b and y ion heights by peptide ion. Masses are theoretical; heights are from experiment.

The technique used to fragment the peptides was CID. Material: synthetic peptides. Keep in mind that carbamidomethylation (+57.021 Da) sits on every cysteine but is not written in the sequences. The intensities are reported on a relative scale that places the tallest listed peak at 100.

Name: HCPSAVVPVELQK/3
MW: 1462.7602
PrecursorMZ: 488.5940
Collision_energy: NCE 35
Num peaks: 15
326.647 15 b6++
357.213 78 y6++
376.181 100 b7++
406.747 13 y7++
424.708 2 b8++
456.282 2 y8++
474.242 2 b9++
482.182 2 b4
553.219 5 b5
616.366 1 y5
652.287 45 b6
659.335 2 b12++
713.419 96 y6
751.356 47 b7
812.488 3 y7

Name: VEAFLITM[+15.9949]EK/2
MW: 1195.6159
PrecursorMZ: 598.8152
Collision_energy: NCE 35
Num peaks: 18
229.118 38 b2
276.155 5 y2
300.155 23 b3
423.191 27 y3
447.224 19 b4
484.760 9 y8++
524.238 90 y4
549.281 5 y9++
560.308 46 b5
637.323 85 y5
673.392 54 b6
750.407 69 y6
774.440 12 b7
897.475 44 y7
921.475 8 b8
968.512 100 y8
1050.518 8 b9
1097.555 3 y9

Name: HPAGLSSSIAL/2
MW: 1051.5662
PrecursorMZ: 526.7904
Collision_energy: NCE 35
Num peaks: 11
203.139 11 y2
316.223 1 y3
425.725 17 b9++
461.243 100 b10++
476.262 3 b5
490.287 2 y5
577.319 2 y6
650.326 1 b7
737.358 2 b8
850.442 24 b9
921.479 9 b10

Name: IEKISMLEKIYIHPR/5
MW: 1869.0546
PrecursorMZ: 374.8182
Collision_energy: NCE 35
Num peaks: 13
175.119 11 y1
229.131 11 y5+++
266.826 22 y6+++
272.172 67 y2
343.193 33 y5++
390.233 56 y9+++
399.735 22 y6++
408.238 89 b7++
409.231 22 y3
433.913 33 y10+++
463.782 100 y7++
500.618 67 y12+++
584.846 22 y9++

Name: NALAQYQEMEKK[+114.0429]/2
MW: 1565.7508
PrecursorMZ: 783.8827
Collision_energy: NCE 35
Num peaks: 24
261.156 13 y1
299.171 20 b3
370.208 8 b4
389.251 20 y2
453.721 2 y6++
498.267 7 b5
518.293 13 y3
535.253 1 y7++
599.282 3 y8++
634.801 11 y9++
649.334 63 y4
653.808 9 b11++
661.330 15 b6
691.343 43 y10++
726.861 100 y11++
906.435 18 y6
918.432 8 b8
1049.472 7 b9
1069.498 31 y7
1178.515 11 b10
1197.557 19 y8
1268.594 28 y9
1306.610 11 b11
1381.678 2 y10

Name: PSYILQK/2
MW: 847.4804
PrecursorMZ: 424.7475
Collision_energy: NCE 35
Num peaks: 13
147.113 13 y1
185.092 28 b2
275.171 8 y2
332.705 1 y5++
348.155 25 b3
376.221 2 y6++
388.255 30 y3
461.239 17 b4
501.340 23 y4
574.324 12 b5
664.403 100 y5
702.382 14 b6
751.435 76 y6